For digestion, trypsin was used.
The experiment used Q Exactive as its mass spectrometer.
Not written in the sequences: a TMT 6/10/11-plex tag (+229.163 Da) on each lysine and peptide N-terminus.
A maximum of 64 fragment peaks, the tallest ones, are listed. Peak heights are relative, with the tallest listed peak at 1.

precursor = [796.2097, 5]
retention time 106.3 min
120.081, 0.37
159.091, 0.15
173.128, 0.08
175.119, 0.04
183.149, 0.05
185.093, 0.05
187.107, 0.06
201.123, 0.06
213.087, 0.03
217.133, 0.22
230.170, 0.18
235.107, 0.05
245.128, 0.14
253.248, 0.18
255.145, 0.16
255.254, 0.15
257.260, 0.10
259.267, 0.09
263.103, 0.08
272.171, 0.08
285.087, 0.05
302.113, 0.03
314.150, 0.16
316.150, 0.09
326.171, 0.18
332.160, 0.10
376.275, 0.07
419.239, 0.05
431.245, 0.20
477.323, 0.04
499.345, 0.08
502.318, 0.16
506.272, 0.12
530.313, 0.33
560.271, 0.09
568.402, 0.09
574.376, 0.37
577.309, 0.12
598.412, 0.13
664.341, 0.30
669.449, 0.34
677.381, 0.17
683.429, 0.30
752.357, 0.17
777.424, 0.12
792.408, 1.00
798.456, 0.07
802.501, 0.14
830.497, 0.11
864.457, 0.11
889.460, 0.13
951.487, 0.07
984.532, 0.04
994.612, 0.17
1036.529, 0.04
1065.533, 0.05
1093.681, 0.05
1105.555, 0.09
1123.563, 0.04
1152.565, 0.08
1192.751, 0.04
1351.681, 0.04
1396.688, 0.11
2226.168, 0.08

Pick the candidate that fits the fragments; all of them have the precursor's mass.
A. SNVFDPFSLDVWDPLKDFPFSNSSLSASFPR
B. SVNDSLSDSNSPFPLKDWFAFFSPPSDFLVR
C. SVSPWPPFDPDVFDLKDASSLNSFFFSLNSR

Option A, SNVFDPFSLDVWDPLKDFPFSNSSLSASFPR. Matched b and y ions: 21 for A, 2 for B and 1 for C.

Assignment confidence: confident, 99%
Peak labels:
175.119 y1
272.171 y2
419.239 y3
506.272 y4
577.309 y5
664.341 y6
777.424 y7
864.457 y8
951.487 y9
1065.533 y10
1152.565 y11
1396.688 y13
2226.168 y18
431.245 b2
530.313 b3
677.381 b4
792.408 b5
889.460 b6
1036.529 b7
1123.563 b8
1351.681 b10
255.145 y2-NH3
245.128 y4-NH3^2
1105.555 b8-H2O
502.318 a3
173.128 int(SL-CO)
185.093 int(DP-CO)
201.123 int(SL)
213.087 int(DP)
235.107 int(FS)
263.103 int(FD)
302.113 int(WD)
314.150 int(PFS-H2O)
316.150 int(SLD)
326.171 int(DPL)
332.160 int(PFS)
560.271 int(PFSLD)
568.402 int(PLK)
683.429 int(DPLK)
830.497 int(PLKDF)
120.081 immonium F
159.091 immonium W
230.170 intact tag
Likely also present: VGLVAPIDVVVPPGNTGLDPSQTSFFQVLNIPTK/5 at m/z 796.45, with y1 376.275, y2 477.323, b3 499.345, y3 574.376, b4 598.412, b5 669.449, b8 994.612, b9 1093.681, b10 1192.751